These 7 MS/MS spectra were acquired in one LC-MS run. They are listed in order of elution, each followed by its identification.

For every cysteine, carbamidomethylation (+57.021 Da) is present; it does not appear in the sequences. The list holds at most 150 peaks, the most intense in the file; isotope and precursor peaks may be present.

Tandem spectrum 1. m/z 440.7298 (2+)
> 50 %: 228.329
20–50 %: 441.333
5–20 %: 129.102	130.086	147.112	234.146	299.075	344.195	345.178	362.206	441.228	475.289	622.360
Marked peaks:
- 147.112: y(1)
- 234.146: y(2)
- 362.206: y(3)
- 475.289: y(4)
- 622.360: y(5)
- 129.102: y(1)-H2O
- 130.086: y(1)-NH3
- 344.195: y(3)-H2O
- 345.178: y(3)-NH3
Proposed peptide: GSNFIQSK (near certain)
Calculated mass: 879.4450 Da; Taxon: Kingella kingae

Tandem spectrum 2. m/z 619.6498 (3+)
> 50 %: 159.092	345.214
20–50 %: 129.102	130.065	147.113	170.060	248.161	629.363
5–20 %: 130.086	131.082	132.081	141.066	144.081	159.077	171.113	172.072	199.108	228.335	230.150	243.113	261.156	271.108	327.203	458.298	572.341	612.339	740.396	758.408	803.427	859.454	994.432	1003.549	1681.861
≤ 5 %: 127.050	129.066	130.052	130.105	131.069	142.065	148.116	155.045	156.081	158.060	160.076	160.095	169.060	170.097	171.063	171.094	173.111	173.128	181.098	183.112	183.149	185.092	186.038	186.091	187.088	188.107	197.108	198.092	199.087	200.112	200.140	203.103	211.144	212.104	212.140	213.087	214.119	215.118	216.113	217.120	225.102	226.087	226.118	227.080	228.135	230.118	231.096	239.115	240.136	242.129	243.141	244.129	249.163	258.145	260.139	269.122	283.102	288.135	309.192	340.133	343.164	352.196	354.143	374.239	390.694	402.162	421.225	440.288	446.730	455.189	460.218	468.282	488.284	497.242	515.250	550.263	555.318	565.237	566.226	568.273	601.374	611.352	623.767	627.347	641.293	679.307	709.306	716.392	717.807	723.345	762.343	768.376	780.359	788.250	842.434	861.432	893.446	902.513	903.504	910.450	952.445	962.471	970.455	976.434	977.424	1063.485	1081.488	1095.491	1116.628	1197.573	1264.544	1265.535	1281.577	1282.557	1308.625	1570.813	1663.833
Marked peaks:
- 147.113: y(1)
- 261.156: y(2)
- 131.082: y(2)++
- 374.239: y(3)
- 488.284: y(4)
- 601.374: y(5)
- 716.392: y(6)
- 803.427: y(7)
- 1003.549: y(9)
- 1116.628: y(10)
- 627.347: y(11)++
- 1570.813: y(14)
- 159.077: b(2)
- 129.102: y(1)-H2O
- 130.086: y(1)-NH3
- 244.129: y(2)-NH3
- 141.066: b(2)-H2O
- 269.122: b(3)-H2O
- 148.116: y(1) M+1
Proposed peptide: GTQTDTHLTVSDINLNK (near certain)
Calculated mass: 1855.9276 Da; Taxon: Kingella kingae

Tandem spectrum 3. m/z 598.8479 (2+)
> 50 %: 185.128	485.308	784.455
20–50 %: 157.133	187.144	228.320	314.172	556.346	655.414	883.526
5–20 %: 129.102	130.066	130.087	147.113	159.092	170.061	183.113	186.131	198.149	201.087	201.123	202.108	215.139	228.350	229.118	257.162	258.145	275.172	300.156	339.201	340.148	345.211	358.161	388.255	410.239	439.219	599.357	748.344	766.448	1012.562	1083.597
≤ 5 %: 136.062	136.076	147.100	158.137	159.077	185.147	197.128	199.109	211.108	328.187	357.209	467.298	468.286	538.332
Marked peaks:
- 147.113: y(1)
- 275.172: y(2)
- 388.255: y(3)
- 485.308: y(4)
- 556.346: y(5)
- 655.414: y(6)
- 784.455: y(7)
- 883.526: y(8)
- 1012.562: y(9)
- 1083.597: y(10)
- 185.128: b(2)
- 314.172: b(3)
- 129.102: y(1)-H2O
- 130.087: y(1)-NH3
- 257.162: y(2)-H2O
- 258.145: y(2)-NH3
- 467.298: y(4)-H2O
- 468.286: y(4)-NH3
- 766.448: y(7)-H2O
- 157.133: a(2)
- 201.087: AE internal
- 201.123: EV-CO internal
- 211.108: EV-H2O internal
- 229.118: EV internal
- 300.156: AEV internal
- 328.187: VEV internal
- 339.201: PLQ internal
- 340.148: EVE-H2O internal
- 358.161: EVE internal
- 410.239: APLQ internal
- 158.137: a(2) M+1
- 186.131: b(2) M+1
Proposed peptide: LAEVEVAPLQK (near certain)
Calculated mass: 1195.6812 Da; Taxon: Kingella kingae

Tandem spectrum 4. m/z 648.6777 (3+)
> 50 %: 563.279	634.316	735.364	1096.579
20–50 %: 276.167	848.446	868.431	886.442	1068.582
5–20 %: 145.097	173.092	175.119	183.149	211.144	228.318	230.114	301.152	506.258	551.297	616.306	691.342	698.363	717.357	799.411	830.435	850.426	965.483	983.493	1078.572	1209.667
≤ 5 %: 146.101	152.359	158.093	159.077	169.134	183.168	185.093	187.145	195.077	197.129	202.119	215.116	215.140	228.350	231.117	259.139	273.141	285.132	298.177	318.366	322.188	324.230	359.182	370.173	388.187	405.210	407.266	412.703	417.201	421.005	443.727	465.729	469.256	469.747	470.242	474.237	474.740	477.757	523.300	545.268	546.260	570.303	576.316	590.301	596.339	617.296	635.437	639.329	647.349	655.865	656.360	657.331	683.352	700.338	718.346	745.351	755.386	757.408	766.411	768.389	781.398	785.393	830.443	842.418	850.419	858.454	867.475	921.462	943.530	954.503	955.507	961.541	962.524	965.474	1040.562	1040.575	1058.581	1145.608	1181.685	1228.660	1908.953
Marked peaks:
- 175.119: y(1)
- 276.167: y(2)
- 405.210: y(3)
- 506.258: y(4)
- 563.279: y(5)
- 634.316: y(6)
- 735.364: y(7)
- 848.446: y(8)
- 961.541: y(9)
- 1058.581: y(10)
- 1145.608: y(11)
- 230.114: b(2)
- 301.152: b(3)
- 551.297: b(5)
- 698.363: b(6)
- 799.411: b(7)
- 886.442: b(8)
- 443.727: b(8)++
- 983.493: b(9)
- 1096.579: b(10)
- 1209.667: b(11)
- 655.865: b(12)++
- 158.093: y(1)-NH3
- 259.139: y(2)-NH3
- 388.187: y(3)-NH3
- 545.268: y(5)-H2O
- 273.141: y(5)-H2O++
- 616.306: y(6)-H2O
- 717.357: y(7)-H2O
- 359.182: y(7)-H2O++
- 830.435: y(8)-H2O
- 943.530: y(9)-H2O
- 1040.575: y(10)-H2O
- 1228.660: y(12)-H2O
- 781.398: b(7)-H2O
- 868.431: b(8)-H2O
- 965.483: b(9)-H2O
- 1078.572: b(10)-H2O
- 202.119: a(2)
- 523.300: a(5)
- 955.507: a(9)
- 1068.582: a(10)
- 145.097: TA-CO internal
- 159.077: GT internal
- 173.092: TA internal
- 183.149: PL-CO internal
- 185.093: SP internal
- 187.145: LT-CO internal
- 197.129: LT-H2O internal
- 211.144: PL internal
- 215.140: LT internal
- 285.132: HF internal
- 298.177: SPL internal
- 322.188: ALH internal
- 324.230: PLL internal
- 469.256: ALHF internal
- 146.101: TA-CO internal M+1
- 231.117: b(2) M+1
Proposed peptide: TQALHFTSPLLTAGTETR (near certain)
Calculated mass: 1943.0112 Da

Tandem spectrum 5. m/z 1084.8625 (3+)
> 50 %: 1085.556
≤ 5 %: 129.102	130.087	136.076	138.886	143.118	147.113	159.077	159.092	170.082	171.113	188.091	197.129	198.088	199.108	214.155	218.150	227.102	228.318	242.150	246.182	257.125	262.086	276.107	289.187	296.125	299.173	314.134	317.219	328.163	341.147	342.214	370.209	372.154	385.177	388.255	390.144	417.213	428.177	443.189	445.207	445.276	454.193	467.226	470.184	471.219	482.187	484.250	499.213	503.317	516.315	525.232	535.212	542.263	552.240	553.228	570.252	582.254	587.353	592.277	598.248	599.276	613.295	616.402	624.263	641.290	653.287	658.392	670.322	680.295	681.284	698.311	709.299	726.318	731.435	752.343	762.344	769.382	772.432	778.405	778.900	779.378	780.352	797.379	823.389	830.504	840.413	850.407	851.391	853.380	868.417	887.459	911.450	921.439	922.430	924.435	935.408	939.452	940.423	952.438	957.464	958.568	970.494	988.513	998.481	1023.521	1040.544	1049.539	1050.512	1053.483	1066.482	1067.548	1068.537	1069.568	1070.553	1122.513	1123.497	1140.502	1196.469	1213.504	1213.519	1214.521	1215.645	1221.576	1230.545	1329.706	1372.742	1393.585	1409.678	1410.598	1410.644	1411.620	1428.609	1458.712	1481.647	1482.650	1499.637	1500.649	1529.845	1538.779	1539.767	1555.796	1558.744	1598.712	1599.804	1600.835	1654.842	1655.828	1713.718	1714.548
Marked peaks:
- 147.113: y(1)
- 246.182: y(2)
- 317.219: y(3)
- 503.317: y(5)
- 616.402: y(6)
- 731.435: y(7)
- 830.504: y(8)
- 958.568: y(9)
- 1215.645: y(11)
- 1329.706: y(12)
- 1555.796: y(14)
- 778.405: y(14)++
- 1654.842: y(15)
- 242.150: b(2)
- 299.173: b(3)
- 853.380: b(7)
- 952.438: b(8)
- 1066.482: b(9)
- 1213.519: b(10)
- 1428.609: b(12)
- 1499.637: b(13)
- 1598.712: b(14)
- 129.102: y(1)-H2O
- 130.087: y(1)-NH3
- 1538.779: y(14)-NH3
- 445.207: b(4)-NH3
- 592.277: b(5)-NH3
- 935.408: b(8)-NH3
- 1410.598: b(12)-H2O
- 1481.647: b(13)-H2O
- 214.155: a(2)
- 136.076: immonium Y
- 778.900: y(14)++ M+1
- 1214.521: b(10) M+1
- 1482.650: b(13)-H2O M+1
- 1500.649: b(13) M+1
Proposed peptide: QLGYFEDVNM[+15.9949]QSAVVPENEQQVDLSVAVK (near certain)
Calculated mass: 3251.5656 Da; Taxon: Kingella kingae

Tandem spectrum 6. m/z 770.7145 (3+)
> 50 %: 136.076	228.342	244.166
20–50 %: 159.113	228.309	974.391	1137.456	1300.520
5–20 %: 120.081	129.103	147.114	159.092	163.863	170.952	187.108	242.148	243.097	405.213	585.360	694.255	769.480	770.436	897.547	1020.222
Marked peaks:
- 147.114: y(1)
- 244.166: y(2)
- 585.360: y(5)
- 897.547: y(8)
- 974.391: b(8)
- 1137.456: b(9)
- 1300.520: b(10)
- 129.103: y(1)-H2O
- 405.213: YLQ internal
- 136.076: immonium Y
Proposed peptide: SDLQHDDYYYLQALLIDPK (very likely)
Calculated mass: 2309.1216 Da; Taxon: Kingella kingae

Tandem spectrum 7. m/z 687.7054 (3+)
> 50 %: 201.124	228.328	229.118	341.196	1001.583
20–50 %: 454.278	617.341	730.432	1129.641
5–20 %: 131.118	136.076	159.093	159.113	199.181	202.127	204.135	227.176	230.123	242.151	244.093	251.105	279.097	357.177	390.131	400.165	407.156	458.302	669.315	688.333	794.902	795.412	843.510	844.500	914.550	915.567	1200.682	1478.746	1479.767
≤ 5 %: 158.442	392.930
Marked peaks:
- 204.135: y(2)
- 341.196: y(3)
- 454.278: y(4)
- 617.341: y(5)
- 730.432: y(6)
- 843.510: y(7)
- 914.550: y(8)
- 1001.583: y(9)
- 1129.641: y(10)
- 1200.682: y(11)
- 1478.746: y(13)
- 229.118: b(2)
- 794.902: y(14)-H2O++
- 795.412: y(14)-NH3++
- 201.124: a(2)
- 199.181: LI-CO internal
- 227.176: LI internal
- 242.151: LQ internal
- 244.093: QD internal
- 251.105: DY-CO internal
- 279.097: DY internal
- 357.177: LQD internal
- 407.156: QDY internal
- 136.076: immonium Y
- 202.127: a(2) M+1
- 230.123: b(2) M+1
Proposed peptide: DLILQDYAQSALLYLHGK (near certain)
Calculated mass: 2060.0942 Da; Taxon: Kingella kingae

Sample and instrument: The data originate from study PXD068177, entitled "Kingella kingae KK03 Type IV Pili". Derived from Kingella kingae PYKK081. Proteomic identification of proteins in purified type IV pili from wild-type Kingella kingae strain KK03, used to find the minor pilins that make up the pilus. A single pilus preparation was analysed; the rest of the study used genetics, adherence, motility and transformation assays. Sample conditions: strain: KK03; genotype: wild type; material: purified type IV pili; medium: chocolate agar. The proteins underwent trypsin digestion. Mass spectrometer: Orbitrap Exploris 480.